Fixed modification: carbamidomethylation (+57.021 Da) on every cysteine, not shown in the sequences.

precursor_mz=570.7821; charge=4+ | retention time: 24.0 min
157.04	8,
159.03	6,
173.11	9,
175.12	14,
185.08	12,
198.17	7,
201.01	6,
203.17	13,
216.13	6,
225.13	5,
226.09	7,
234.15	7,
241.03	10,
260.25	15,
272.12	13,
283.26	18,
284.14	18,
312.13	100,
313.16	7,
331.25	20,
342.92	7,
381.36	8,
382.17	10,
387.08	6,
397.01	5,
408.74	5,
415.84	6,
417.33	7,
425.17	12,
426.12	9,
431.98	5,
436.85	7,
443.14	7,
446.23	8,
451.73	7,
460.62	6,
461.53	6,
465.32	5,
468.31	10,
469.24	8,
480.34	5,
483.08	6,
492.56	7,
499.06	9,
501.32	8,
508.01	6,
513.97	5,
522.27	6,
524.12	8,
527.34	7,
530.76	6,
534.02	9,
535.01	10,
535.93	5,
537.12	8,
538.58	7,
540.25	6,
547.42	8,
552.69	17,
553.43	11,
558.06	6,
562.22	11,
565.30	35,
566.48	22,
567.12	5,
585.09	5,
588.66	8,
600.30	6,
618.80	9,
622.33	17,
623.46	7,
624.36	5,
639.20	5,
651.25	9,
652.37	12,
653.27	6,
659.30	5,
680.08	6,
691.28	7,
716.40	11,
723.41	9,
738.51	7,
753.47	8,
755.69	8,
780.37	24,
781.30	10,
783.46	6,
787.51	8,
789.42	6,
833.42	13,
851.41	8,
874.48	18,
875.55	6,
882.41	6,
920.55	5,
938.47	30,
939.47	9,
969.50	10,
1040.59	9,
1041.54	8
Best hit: QNSPAGSKENVKASETSPSFSK
Assignment confidence: 99%
Mods: none | Precursor mass error: -1.6 ppm | Intensity explained: 25% | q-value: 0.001 | Source protein: Ataxin-2 (Atxn2, O70305) | Residues: 725-746 | Organism: Mus musculus | Precursor neutral mass: 2279.099 Da
Identified fragments: y2-H2O at 216.13; b2-H2O at 225.13; y2 at 234.15; y5^2 at 283.26; b3-H2O at 312.13; y3 at 381.36; y4 at 468.31; y5-H2O or y15^3 at 547.42; y5 at 565.30; y18^3 at 618.80; y19^3 at 651.25; y6 at 652.37; y6 iso1 at 653.27; y9 at 969.50; y10 at 1040.59

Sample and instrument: The biological material was derived from Mus musculus. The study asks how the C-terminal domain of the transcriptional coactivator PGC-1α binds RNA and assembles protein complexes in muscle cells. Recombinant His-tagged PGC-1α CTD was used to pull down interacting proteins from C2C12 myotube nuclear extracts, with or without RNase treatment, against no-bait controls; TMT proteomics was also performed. The digest was prepared with trypsin. Low-resolution MS/MS; allow 0.5 m/z on fragment masses.